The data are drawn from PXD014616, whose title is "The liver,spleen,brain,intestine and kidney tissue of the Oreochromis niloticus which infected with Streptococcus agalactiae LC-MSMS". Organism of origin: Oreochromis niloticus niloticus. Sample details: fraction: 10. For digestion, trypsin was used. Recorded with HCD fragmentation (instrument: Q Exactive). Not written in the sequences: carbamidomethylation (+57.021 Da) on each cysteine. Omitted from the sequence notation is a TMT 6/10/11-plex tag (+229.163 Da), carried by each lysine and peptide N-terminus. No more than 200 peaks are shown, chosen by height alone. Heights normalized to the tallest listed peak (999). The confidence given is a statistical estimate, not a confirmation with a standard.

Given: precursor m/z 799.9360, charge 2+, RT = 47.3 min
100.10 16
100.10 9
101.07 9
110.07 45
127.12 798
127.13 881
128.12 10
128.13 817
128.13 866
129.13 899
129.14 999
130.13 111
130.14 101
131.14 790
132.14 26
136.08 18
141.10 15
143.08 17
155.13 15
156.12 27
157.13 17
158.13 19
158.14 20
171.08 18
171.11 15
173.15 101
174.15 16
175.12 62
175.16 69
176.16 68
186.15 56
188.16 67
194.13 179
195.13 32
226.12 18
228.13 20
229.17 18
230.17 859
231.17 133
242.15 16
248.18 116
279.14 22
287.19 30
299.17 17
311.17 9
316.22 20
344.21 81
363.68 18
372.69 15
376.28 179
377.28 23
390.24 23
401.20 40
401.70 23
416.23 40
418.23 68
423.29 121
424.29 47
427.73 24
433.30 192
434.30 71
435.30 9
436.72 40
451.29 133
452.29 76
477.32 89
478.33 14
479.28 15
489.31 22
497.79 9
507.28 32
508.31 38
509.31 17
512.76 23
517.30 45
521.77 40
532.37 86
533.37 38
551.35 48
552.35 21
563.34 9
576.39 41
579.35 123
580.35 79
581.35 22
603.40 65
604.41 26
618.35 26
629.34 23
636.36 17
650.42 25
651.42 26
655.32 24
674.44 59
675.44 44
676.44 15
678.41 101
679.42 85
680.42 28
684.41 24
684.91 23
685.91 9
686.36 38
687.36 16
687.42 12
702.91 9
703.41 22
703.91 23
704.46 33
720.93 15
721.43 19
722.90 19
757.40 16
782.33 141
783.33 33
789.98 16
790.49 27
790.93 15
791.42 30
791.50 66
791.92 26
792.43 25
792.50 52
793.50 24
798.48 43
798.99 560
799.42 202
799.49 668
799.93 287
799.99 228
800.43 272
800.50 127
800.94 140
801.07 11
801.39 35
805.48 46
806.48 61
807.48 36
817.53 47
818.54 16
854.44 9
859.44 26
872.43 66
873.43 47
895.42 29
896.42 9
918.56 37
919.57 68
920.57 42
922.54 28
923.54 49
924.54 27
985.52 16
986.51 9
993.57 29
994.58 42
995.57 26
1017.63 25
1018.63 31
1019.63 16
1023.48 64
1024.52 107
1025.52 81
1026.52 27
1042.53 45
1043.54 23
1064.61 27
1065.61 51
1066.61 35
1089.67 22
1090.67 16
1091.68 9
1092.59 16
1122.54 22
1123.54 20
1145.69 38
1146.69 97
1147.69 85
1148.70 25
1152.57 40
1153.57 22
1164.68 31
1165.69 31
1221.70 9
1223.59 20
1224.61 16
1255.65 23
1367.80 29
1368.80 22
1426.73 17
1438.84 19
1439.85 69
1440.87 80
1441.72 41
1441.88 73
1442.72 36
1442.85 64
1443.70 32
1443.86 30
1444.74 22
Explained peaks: immonium Q 101.07; reporter 127.12; reporter 127.13; reporter 128.12; reporter 128.13; reporter 128.13; reporter 129.13; reporter 129.14; reporter 130.13; reporter 130.14; reporter 131.14; reporter isotope 132.14; immonium Y 136.08; intact tag 230.17; intact tag isotope 231.17; a1 316.22; b1 344.21; y1 376.28; y1 isotope 377.28; y2 477.32; y2 isotope 478.33; a2 479.28; b2 507.28; y3 576.39; y4-NH3 687.42; y4 704.46; b4 782.33; b4 isotope 783.33; parent-H2O++ 790.93; parent-NH3++ 791.42; parent-NH3++ isotope 791.92; parent++ 799.93; parent++ isotope 800.43; parent++ 2nd isotope 800.94; y5 817.53; y5 isotope 818.54; b5 895.42; b5 isotope 896.42; b6 1023.48; y7 1092.59; b7 1122.54; b7 isotope 1123.54; b8 1223.59; y8 1255.65
ID: NYCDIQVTK (0.99)
PTMs: only the fixed ones; Precursor error: +2.2 ppm; Bond coverage: 7 of 8; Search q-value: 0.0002; Protein: Coatomer subunit delta (ARCN1, A0A669B6P8); Observed mass: 1597.857 Da